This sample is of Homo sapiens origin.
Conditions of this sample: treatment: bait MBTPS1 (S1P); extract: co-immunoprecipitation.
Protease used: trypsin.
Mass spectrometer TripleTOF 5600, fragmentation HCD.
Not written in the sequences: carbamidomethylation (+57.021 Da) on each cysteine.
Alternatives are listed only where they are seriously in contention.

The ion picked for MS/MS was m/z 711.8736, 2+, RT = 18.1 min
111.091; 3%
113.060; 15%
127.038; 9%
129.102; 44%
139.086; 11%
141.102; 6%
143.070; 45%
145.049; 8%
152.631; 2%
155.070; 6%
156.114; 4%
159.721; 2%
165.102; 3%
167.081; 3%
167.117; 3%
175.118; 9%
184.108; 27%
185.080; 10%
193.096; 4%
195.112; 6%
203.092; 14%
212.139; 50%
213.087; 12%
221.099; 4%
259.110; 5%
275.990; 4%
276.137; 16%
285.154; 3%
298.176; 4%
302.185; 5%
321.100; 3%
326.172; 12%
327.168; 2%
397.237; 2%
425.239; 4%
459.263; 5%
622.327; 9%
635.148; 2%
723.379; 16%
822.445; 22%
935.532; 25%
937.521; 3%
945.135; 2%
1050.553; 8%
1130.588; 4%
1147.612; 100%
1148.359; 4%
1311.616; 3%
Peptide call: M[Oxidation]KPDIVTYGAGVR, probability 0.99
Molecular formula: C62H103N17O19S | Calculated monoisotopic mass: 1421.7337 Da | Precursor error: -0.7 ppm | Intensity explained: 51% | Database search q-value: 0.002 | Protein: Membrane-bound transcription factor site-1 protease (MBTPS1, Q14703) | Location: 387-399 | Observed mass: 1421.733 Da | Residues the ladder does not order: M1-K2, G9-V12
Labelled peaks:
  175.118 y1
  212.139 b2-CH4SO
  259.110 b2-NH3
  276.137 b2
  285.154 internal-GAGV
  326.172 internal-PDI
  425.239 internal-PDIV
  459.263 y5
  622.327 y6
  723.379 y7
  822.445 y8
  935.532 y9
  1050.553 y10
  1130.588 y11-NH3
  1147.612 y11